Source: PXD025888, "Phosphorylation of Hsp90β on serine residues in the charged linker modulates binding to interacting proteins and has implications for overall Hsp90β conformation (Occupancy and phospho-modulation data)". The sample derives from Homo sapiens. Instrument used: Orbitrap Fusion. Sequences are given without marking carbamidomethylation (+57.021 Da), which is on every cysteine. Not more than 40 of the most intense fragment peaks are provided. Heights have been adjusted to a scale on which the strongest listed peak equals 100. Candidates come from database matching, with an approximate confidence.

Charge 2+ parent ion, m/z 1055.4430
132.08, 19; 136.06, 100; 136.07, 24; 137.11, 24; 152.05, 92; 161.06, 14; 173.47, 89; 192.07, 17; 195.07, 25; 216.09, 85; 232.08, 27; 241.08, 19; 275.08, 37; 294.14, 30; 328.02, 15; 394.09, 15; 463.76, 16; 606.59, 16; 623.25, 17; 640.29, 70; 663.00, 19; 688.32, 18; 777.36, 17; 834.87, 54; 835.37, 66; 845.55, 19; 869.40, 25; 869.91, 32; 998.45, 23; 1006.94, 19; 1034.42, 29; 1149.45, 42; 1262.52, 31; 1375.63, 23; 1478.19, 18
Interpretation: NCPS(ph)PVLIDCPHPNCNK(+8)
Match probability: 0.99
Modified residues: phosphorylation on S4 and a heavy SILAC label on K17
Formula: C77[13C]6H133N24[15N]2O30PS3
Theoretical neutral mass: 2108.8723 Da
Precursor mass error: -0.4 ppm
Matched intensity: 33%
Bonds covered: 9 of 16
Precursor neutral mass: 2108.871 Da
Fragment ions:
y5: 640.29
y6: 777.36
y8: 1034.42
y9: 1149.45
y10: 1262.52
y11: 1375.63
y11 2+: 688.32
y14 2+: 869.91
y16 2+: 998.45
b2: 275.08
y1-H2O: 137.11
y5-NH3: 623.25
y15-H3PO4 2+: 869.40